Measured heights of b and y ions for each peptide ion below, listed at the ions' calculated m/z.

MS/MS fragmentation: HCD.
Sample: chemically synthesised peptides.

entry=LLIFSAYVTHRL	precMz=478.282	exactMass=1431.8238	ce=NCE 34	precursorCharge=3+
    (526.310,100) y4
    (227.175,98) b2
    (946.510,89) y8
    (625.378,72) y5
    (788.441,59) y6
    (859.478,38) y7
    (1093.579,33) y9
    (473.759,32) y8 2+
    (547.293,32) y9 2+
    (425.262,31) y3
    (394.724,20) y6 2+
    (430.243,18) y7 2+
    (288.203,16) y2
    (603.835,10) y10 2+
    (313.193,7) y5 2+
    (263.658,5) y4 2+
    (132.102,4) y1
    (340.259,3) b3
    (213.135,2) y3 2+
    (660.377,2) y11 2+
END

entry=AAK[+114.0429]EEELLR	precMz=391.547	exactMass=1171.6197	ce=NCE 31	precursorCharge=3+
    (401.287,100) y3
    (288.203,99) y2
    (530.330,77) y4
    (175.119,71) y1
    (788.415,65) y6
    (659.372,52) y5
    (143.081,29) b2
    (385.219,17) b3
    (201.147,7) y3 2+
    (643.305,7) b5
    (514.262,6) b4
    (443.219,5) b7 2+
END

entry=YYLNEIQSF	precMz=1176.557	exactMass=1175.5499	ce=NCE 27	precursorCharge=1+
    (683.304,100) b5
    (327.134,38) b2
    (796.388,34) b6
    (554.261,25) b4
    (440.218,23) b3
    (381.177,18) y3
    (924.446,16) b7
    (1011.478,11) b8
    (737.346,10) y6
    (166.086,7) y1
END

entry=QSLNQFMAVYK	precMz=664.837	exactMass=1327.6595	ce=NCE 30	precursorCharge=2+
    (310.176,100) y2
    (758.391,68) y6
    (1000.492,53) y8
    (611.322,47) y5
    (480.282,45) y4
    (147.113,36) y1
    (886.449,36) y7
    (216.098,29) b2
    (1113.576,29) y9
    (409.245,27) y3
    (1200.608,17) y10
    (329.182,12) b3
    (443.225,11) b4
    (500.750,3) y8 2+
    (920.429,2) b8
    (1182.561,2) b10
    (571.283,1) b5
    (718.352,1) b6
END

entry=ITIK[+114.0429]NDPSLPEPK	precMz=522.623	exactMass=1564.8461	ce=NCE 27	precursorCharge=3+
    (470.261,100) y4
    (767.430,63) y7
    (244.166,61) y2
    (676.364,52) y11 2+
    (384.219,51) y7 2+
    (215.139,35) b2
    (619.822,34) y10 2+
    (670.377,31) y6
    (726.888,29) y12 2+
    (583.345,20) y5
    (799.431,18) b6
    (996.500,18) y9
    (983.516,13) b8
    (882.457,12) y8
    (400.219,9) b6 2+
    (235.634,7) y4 2+
    (570.361,6) b4
    (147.113,5) y1
    (492.261,4) b8 2+
    (1238.638,4) y10
    (441.732,3) y8 2+
    (684.404,3) b5
    (292.176,2) y5 2+
    (373.208,2) y3
    (1096.600,2) b9
    (448.745,1) b7 2+
    (548.803,1) b9 2+
END

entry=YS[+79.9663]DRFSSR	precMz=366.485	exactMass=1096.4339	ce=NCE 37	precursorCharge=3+
    (175.119,100) y1
    (496.251,94) y4
    (326.680,92) y5 2+
    (349.183,78) y3
    (384.193,64) y6 2+
    (262.151,30) y2
END

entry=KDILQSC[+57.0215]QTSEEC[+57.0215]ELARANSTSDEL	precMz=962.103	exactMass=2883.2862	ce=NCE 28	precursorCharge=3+
    (1117.512,100) b19 2+
    (1060.491,48) b18 2+
    (1024.972,46) b17 2+
    (1312.582,44) b23 2+
    (470.297,42) b4
    (1161.028,42) b20 2+
    (132.102,38) y1
    (992.464,38) y9
    (598.356,34) b5
    (357.213,30) b3
    (1063.501,30) y10
    (845.419,26) b7
    (1211.552,26) b21 2+
    (1255.068,22) b22 2+
    (244.129,20) b2
    (973.477,20) b8
    (1074.525,20) b9
    (261.145,18) y2
    (1377.103,18) b24 2+
    (376.171,14) y3
    (564.251,14) y5
    (645.803,14) b11 2+
    (685.388,14) b6
    (1176.585,14) y11
    (463.203,12) y4
    (651.283,12) y6
    (854.861,12) b14 2+
    (537.766,8) b9 2+
    (790.340,8) b13 2+
END

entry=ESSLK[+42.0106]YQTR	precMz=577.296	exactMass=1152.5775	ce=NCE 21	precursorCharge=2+
    (567.289,100) y4
    (737.394,52) y5
    (404.225,29) y3
    (469.259,25) y7 2+
    (276.167,17) y2
    (937.510,14) y7
    (425.743,10) y6 2+
    (369.201,9) y5 2+
    (850.478,9) y6
    (587.304,7) b5
    (175.119,6) y1
    (217.082,6) b2
    (304.114,5) b3
    (512.775,5) y8 2+
    (417.198,4) b4
    (750.367,2) b6
    (878.425,2) b7
END

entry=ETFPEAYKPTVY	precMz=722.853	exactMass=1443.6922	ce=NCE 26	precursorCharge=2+
    (534.274,100) y9 2+
    (1067.541,58) y9
    (607.808,34) y10 2+
    (182.081,16) y1
    (841.445,14) y7
    (479.250,13) y4
    (231.098,12) b2
    (607.345,12) y5
    (770.408,11) y6
    (970.488,9) y8
    (281.150,5) y2
    (378.166,5) b3
    (838.362,3) b7
    (1214.609,3) y10
    (1263.626,3) b11
    (675.298,2) b6
    (1164.557,2) b10
END

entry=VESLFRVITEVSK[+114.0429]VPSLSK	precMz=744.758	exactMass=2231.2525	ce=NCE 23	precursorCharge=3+
    (531.314,100) y5
    (959.552,67) y8
    (630.382,54) y6
    (1002.578,51) y17 2+
    (229.118,37) b2
    (480.280,35) y8 2+
    (1174.647,34) b10
    (529.814,31) y9 2+
    (429.234,29) b4
    (944.556,28) b8
    (1273.715,28) b11
    (587.827,27) b10 2+
    (872.520,19) y7
    (851.480,17) b14 2+
    (147.113,16) y1
    (831.472,16) b7
    (902.520,16) y15 2+
    (644.859,15) y11 2+
    (1058.620,14) y9
    (680.877,13) b12 2+
    (1045.604,13) b9
    (234.145,12) y2
    (594.335,12) y10 2+
    (1288.711,12) y11
    (316.150,10) b3
    (1067.099,10) y18 2+
    (436.764,7) y7 2+
END

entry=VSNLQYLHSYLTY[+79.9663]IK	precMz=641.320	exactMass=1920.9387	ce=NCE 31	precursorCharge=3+
    (911.942,100) y14 2+
    (868.426,66) y13 2+
    (811.405,53) y12 2+
    (967.454,51) y7
    (1104.513,51) y8
    (147.113,50) y1
    (187.108,21) b2
    (1217.597,21) y9
    (552.760,18) y8 2+
    (604.274,18) y4
    (754.863,14) y11 2+
    (301.151,12) b3
    (717.358,12) y5
    (503.227,11) y3
    (690.834,11) y10 2+
END